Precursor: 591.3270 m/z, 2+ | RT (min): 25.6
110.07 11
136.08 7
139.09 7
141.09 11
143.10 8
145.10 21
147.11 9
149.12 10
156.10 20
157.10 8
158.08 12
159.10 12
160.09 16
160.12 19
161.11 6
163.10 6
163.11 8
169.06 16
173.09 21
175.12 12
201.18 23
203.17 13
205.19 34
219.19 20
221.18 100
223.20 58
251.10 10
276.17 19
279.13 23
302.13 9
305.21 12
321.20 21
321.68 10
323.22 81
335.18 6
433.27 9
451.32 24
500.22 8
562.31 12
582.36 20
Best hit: TAEANLMK[iTRAQ8plex]
Assignment confidence: low
Identified fragments: y1 451.32 | b2 173.09 | a2 145.10 | y2 582.36 | b3 302.13

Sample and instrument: Biological source: Penaeus vannamei. The sample: material: hepatopancreas; treatment: white spot syndrome virus infection; time: 12 h post infection. For digestion, trypsin was used. The experiment used Q Exactive HF as its mass spectrometer.